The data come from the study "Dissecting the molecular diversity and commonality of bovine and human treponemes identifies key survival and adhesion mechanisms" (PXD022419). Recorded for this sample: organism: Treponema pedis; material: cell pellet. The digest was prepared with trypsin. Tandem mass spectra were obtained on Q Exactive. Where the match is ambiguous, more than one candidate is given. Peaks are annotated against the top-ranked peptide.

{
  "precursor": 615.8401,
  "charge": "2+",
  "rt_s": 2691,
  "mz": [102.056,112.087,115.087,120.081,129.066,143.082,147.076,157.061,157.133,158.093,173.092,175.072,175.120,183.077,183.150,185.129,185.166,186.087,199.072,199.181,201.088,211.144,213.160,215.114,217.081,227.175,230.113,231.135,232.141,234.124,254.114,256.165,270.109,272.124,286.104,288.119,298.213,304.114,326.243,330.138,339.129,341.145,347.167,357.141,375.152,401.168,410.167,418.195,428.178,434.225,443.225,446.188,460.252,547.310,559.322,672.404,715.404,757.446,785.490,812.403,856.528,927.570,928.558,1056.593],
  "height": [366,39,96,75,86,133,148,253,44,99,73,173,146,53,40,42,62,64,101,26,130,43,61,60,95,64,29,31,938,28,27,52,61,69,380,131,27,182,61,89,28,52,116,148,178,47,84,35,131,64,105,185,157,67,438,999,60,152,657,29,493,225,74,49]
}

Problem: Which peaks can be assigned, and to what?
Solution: immonium E at 102.056, immonium R-NH3 at 112.087, AA-CO internal at 115.087, AA internal at 143.082, a2 at 147.076, b2-H2O at 157.061, AI-CO internal at 157.133, y1-NH3 at 158.093, EA-CO internal at 173.092, b2 at 175.072, y1 at 175.120, EA-H2O internal at 183.077, AI internal at 185.129, IV-CO internal at 185.166, SE-H2O internal at 199.072, II-CO internal at 199.181, EA internal at 201.088, IV internal at 213.160, y2-NH3 at 215.114, SE internal at 217.081, II internal at 227.175, y2 at 232.141, EAA-H2O internal at 254.114, AAI internal at 256.165, SEA-H2O internal at 270.109, EAA internal at 272.124, b3-H2O at 286.104, SEA internal at 288.119, AII internal at 298.213, b3 at 304.114, IIV internal at 326.243, y3-NH3 at 330.138, y3 at 347.167, b4-H2O at 357.141, b4 at 375.152, a5 at 418.195, b5-H2O at 428.178, y4-NH3 at 443.225, b5 at 446.188, y4 at 460.252, y5 at 559.322, y6 at 672.404, y7 at 785.490, y8 at 856.528, y9 at 927.570

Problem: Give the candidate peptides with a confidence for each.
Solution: SSEAAIIVLDGR (0.99)